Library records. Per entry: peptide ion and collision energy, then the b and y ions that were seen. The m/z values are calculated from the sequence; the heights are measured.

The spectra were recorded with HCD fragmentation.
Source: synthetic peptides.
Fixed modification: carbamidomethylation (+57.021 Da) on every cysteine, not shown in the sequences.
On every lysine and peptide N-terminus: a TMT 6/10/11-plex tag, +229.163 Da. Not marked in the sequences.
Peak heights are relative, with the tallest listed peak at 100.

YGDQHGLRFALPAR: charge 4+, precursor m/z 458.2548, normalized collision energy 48
172.108[4] y3^2
175.119[100] y1
246.156[15] y2
343.209[52] y3
393.234[26] b1
415.703[4] b5^2
415.753[2] y7^2
444.214[8] b6^2
450.255[31] b2
456.293[12] y4
472.295[7] y8^2
500.806[20] y9^2
527.330[18] y5
565.282[100] b3
569.336[3] y10^2
578.807[4] b8^2
674.398[19] y6
693.341[16] b4

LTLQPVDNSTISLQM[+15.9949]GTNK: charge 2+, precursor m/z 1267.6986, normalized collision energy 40
343.254[54] b1
376.276[28] y1
444.302[84] b2
490.319[25] y2
557.386[62] b3
591.366[10] y3
648.388[28] y4
685.445[100] b4
782.497[4] b5
795.423[3] y5
881.566[7] b6
923.482[3] y6
996.593[18] b7
1110.636[5] b8
1123.598[3] y8
1197.668[4] b9
1236.682[3] y9
1298.715[4] b10
1411.799[3] b11
1611.916[1] b13

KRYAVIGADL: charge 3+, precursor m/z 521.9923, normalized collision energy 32
132.102[25] y1
247.129[30] y2
489.318[3] b4^2
538.853[15] b5^2
595.395[15] b6^2
623.905[37] b7^2
659.424[44] b8^2
716.937[100] b9^2

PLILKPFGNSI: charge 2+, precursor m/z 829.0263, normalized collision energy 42
132.102[2] y1
219.134[4] y2
327.223[5] b1
440.307[100] b2
512.370[38] b5^2
537.267[1] y5
553.391[84] b3
560.897[2] b6^2
634.320[17] y6
634.431[5] b7^2
662.941[4] b8^2
666.475[45] b4
719.963[7] b9^2
763.479[1] b10^2
991.577[13] y7
1023.733[3] b5
1104.661[6] y8
1217.745[3] y9

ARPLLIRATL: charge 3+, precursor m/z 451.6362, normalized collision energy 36
132.102[59] y1
229.158[100] b2^2
233.150[19] y2
277.684[6] b3^2
301.207[23] b1
334.226[9] b4^2
390.768[35] b5^2
447.310[36] b6^2
448.800[9] y8^2
457.308[12] b2
460.288[36] y4
526.851[14] y9^2
573.372[90] y5
611.403[12] b9^2
686.456[81] y6
799.540[14] y7
896.593[39] y8